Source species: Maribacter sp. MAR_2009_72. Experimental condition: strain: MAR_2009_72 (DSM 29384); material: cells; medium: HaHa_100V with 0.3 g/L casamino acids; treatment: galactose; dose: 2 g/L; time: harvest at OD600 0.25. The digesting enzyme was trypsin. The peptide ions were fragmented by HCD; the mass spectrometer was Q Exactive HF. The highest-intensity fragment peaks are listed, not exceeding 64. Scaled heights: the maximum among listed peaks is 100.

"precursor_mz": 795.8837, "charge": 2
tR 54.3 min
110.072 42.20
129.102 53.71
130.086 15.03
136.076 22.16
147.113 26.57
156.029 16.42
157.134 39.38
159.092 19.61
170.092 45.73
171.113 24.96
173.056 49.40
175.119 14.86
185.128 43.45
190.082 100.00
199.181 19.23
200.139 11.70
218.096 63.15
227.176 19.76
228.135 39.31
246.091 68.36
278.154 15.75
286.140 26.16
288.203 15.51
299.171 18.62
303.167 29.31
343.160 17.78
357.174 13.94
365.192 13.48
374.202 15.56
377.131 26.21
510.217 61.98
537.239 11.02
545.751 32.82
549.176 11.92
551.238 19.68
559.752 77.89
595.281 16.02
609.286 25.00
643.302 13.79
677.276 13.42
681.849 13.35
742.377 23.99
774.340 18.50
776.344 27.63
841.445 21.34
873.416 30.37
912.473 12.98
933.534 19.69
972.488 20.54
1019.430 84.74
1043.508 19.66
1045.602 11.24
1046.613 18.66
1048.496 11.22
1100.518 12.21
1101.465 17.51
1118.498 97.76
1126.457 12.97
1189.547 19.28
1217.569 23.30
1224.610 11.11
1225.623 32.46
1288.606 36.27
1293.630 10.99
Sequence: NMMGDKVNEVVALNG
Chance of being right: 0.99
Mods: none; Calculated monoisotopic mass: 1589.7542 Da; Mass error: -0.8 ppm; Intensity explained: 60%; Residues whose order the peaks leave open: N1-M2, G4-D5, N8-E9, N14-G15
Peak assignments: [(190.082, "y(2)"), (303.167, "y(3)"), (374.202, "y(4)"), (246.091, "b(2)"), (377.131, "b(3)"), (549.176, "b(5)"), (677.276, "b(6)"), (776.344, "b(7)"), (1019.430, "b(9)"), (510.217, "b(9)^2"), (1118.498, "b(10)"), (559.752, "b(10)^2"), (1217.569, "b(11)"), (609.286, "b(11)^2"), (1288.606, "b(12)"), (173.056, "y(2)-NH3"), (286.140, "y(3)-NH3"), (357.174, "y(4)-NH3"), (1101.465, "b(10)-NH3"), (551.238, "b(10)-NH3^2"), (218.096, "a(2)"), (157.134, "int. AL-CO"), (171.113, "int. VA"), (185.128, "int. AL"), (200.139, "int. LN-CO"), (228.135, "int. LN"), (299.171, "int. ALN"), (343.160, "int. VNE")]